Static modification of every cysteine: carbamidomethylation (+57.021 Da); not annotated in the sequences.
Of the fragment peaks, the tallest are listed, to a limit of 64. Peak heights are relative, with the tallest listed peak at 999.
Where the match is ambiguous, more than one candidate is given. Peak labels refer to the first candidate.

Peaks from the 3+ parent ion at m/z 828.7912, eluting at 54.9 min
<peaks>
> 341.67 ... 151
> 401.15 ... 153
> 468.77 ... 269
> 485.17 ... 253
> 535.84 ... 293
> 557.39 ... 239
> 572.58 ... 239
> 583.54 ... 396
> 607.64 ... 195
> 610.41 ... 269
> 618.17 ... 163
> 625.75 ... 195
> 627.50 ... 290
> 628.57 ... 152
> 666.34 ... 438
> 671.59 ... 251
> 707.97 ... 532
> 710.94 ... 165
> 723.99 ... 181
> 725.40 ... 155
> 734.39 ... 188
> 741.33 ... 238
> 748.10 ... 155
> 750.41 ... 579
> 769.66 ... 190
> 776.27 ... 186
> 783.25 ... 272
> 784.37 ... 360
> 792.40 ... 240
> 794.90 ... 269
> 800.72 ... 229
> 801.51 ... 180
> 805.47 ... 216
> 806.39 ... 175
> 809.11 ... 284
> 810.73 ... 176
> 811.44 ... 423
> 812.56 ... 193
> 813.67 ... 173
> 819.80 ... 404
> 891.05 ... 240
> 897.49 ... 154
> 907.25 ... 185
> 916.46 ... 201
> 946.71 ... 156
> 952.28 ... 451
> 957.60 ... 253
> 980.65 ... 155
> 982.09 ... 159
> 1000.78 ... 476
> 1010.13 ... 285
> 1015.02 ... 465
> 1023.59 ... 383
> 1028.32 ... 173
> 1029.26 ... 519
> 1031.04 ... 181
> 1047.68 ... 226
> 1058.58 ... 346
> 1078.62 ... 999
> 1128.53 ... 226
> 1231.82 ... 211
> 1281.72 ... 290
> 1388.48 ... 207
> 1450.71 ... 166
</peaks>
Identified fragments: 485.17 -> y5 | 627.50 -> y12 2+ | 583.54 -> b5 | 741.33 -> b7 | 1231.82 -> b12 | 1000.78 -> b19 2+ | 1029.26 -> b20 2+ | 1078.62 -> b21 2+ | 897.49 -> y9-H2O
Candidates:
#1 KEVLLSAGAFQSPQLLMVSGVGPR, 90%
Mods: none | Formula: C111H186N30O32S | Monoisotopic mass: 2483.3570 Da | Matched intensity: 21% | Cleavages seen: 6 of 23 | Organism: Verticillium longisporum | Precursor neutral mass: 2483.352 Da

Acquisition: Sampled organism(s): Verticillium longisporum. Sample conditions: strain: Vl43; material: culture supernatant (exoproteome); medium: simulated xylem medium; time: 4 days in test medium after 4 days pre-culture. The protease here was trypsin. The instrument in this experiment was LTQ Orbitrap Velos; ions were fragmented by CID. The fragment scans are low resolution (about ±0.5 m/z).